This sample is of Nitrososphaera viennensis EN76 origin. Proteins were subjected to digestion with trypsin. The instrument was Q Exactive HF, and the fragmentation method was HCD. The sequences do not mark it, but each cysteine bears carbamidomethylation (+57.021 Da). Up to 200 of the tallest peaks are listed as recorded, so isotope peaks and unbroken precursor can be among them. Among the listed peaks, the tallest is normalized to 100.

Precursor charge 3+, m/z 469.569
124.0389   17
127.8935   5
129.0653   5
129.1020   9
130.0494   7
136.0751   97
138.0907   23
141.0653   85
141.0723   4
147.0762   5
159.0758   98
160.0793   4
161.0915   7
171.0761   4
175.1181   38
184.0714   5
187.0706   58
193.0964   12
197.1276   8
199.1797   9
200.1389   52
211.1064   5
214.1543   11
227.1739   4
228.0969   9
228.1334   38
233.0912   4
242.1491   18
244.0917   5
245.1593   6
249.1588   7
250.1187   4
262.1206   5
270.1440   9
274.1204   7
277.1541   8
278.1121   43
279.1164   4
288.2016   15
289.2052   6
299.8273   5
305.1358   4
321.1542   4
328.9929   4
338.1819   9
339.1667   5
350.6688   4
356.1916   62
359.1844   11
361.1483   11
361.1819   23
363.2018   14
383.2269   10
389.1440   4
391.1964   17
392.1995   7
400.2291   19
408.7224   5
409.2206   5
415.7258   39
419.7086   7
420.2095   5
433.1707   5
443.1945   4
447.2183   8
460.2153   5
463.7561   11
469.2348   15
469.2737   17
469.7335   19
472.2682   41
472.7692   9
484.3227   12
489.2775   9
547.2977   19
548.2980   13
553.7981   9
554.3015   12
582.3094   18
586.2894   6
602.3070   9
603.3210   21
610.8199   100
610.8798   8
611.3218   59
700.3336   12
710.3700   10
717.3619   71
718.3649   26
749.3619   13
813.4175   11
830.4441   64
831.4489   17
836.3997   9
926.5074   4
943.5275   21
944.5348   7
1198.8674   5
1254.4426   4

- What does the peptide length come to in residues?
  13 residues long.

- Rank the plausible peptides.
  * GEGGYLINNKGER (very high, 99%)

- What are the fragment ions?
  imm. Y 136.08; a2 159.08; a2+i 160.08; y1 175.12; b2 187.07; internal LI-CO 199.18; internal IN-CO 200.14; internal LI 227.17; internal IN 228.13; b3 244.09; internal YL-CO 249.16; internal YL 277.15; internal GGY 278.11; internal GGY+i 279.12; y6-NH3(2+) 350.67; y6(2+) 359.18; y3 361.18; internal GGYL 391.20; internal GGYL+i 392.20; y7(2+) 415.73; y8-NH3(2+) 463.76; y8(2+) 472.27; y8(2+)+i 472.77; y4 489.28; y9(2+) 553.80; y9(2+)+i 554.30; y10(2+) 582.31; y5-NH3 586.29; y11-NH3(2+) 602.31; y5 603.32; y11(2+) 610.82; y11(2+)+i 611.32; y6-NH3 700.33; y6 717.36; y6+i 718.36; y7-NH3 813.42; y7 830.44; y7+i 831.45; y8-NH3 926.51; y8 943.53; y8+i 944.53

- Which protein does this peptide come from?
  succinate dehydrogenase (sdhA, A0A060HMQ1), residues 252 to 264.

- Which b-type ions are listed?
  b2 and b3.